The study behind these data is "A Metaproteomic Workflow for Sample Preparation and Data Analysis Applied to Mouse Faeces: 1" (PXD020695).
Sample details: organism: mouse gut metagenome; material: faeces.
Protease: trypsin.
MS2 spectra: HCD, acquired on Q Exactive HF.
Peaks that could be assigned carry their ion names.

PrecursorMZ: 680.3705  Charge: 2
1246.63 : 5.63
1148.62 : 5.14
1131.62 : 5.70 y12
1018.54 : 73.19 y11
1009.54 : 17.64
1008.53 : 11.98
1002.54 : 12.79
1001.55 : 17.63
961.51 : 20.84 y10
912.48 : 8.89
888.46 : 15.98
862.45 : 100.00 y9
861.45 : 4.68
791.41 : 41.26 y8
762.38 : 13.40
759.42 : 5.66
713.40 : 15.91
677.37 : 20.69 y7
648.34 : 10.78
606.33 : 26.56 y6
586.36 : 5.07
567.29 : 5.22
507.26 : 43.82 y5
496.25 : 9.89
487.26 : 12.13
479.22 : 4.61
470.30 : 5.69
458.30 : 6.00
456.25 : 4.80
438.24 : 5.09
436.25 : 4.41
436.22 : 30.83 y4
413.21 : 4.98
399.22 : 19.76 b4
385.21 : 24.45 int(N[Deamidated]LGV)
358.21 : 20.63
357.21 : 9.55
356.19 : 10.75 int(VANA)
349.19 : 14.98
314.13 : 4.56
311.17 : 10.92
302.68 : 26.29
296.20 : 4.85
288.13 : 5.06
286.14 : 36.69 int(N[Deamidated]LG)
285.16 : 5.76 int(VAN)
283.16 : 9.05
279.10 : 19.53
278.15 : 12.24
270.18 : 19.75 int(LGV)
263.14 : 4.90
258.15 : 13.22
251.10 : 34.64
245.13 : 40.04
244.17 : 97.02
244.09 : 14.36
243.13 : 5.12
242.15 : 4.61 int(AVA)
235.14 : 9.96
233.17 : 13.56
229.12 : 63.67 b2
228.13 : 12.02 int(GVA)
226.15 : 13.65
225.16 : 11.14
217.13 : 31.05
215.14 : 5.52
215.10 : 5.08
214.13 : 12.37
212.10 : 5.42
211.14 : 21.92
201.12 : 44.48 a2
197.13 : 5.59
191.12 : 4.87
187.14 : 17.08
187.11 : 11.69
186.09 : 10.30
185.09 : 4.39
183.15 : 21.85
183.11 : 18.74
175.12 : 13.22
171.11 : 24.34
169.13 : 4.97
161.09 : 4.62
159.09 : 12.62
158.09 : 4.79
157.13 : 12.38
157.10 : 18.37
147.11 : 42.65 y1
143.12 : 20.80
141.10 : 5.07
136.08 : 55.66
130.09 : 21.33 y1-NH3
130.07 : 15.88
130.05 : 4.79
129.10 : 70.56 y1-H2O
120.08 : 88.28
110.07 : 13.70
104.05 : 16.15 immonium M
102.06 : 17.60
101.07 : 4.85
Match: LN[Deamidated]LGVANAVAAAM[Oxidation]K
Assignment confidence: 0.98
Modified residues: deamidation on N2 and oxidation on M13
Molecular formula: C58H102N16O19S
Theoretical neutral mass: 1358.7228 Da
Explained intensity: 41%
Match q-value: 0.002
Order not shown by the fragments: L1-N2, A11-M13